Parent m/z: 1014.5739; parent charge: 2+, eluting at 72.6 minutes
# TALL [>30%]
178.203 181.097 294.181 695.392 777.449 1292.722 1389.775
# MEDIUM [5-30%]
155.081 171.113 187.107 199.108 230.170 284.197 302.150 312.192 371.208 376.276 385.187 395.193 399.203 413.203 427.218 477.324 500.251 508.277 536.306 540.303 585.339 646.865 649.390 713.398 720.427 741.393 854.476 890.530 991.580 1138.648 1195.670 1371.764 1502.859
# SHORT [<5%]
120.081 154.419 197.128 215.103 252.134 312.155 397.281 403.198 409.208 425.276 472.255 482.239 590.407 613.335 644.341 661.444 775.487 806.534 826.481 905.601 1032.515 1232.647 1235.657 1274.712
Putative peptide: DVPTILPPGFTIGAIC(cam)K(tmt) (very high)
PTMs: carbamidomethylation on C16 and a TMT 6/10/11-plex tag on K17 | Chemical formula: C91[13C]4H155N20[15N]O25S | Matched intensity: 80% | Bond coverage: 15 of 16 | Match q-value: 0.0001 | Source protein: Porphobilinogen deaminase (Hmbs, P22907) | Protein positions: 99-115 | Taxon: Mus musculus | Neutral mass: 2027.133 Da | Order not shown by the fragments: D1-V2
Annotation: 376.28 y1 | 536.31 y2 | 649.39 y3 | 720.43 y4 | 777.45 y5 | 890.53 y6 | 991.58 y7 | 1138.65 y8 | 1195.67 y9 | 1292.72 y10 | 646.87 y10++ | 1389.78 y11 | 695.39 y11++ | 1502.86 y12 | 215.10 b2 | 312.16 b3 | 413.20 b4 | 1274.71 y10-H2O | 1371.76 y11-H2O | 395.19 b4-H2O | 508.28 b5-H2O | 187.11 a2 | 155.08 int PG | 171.11 int IG | 181.10 int PT-H2O | 197.13 int VP | 199.11 int PT | 252.13 int PPG | 294.18 int PTI-H2O | 302.15 int PGF | 312.19 int PTI | 399.20 int PPGF | 403.20 int PGFT | 425.28 int PTIL | 500.25 int PPGFT | 613.34 int PPGFTI | 120.08 imm F | 230.17 whole tag

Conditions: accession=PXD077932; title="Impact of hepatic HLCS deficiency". The sample under study is from Mus musculus. Conditions of this sample: run type: fraction series; material: liver; genotype: Hlcs floxed; time: 24 h fasted; tmt mix: eGFP-injected control and iCre-injected Hlcs liver knockout; fraction: 9. The proteins were cleaved with trypsin. Recorded with HCD fragmentation (instrument: Orbitrap Fusion Lumos).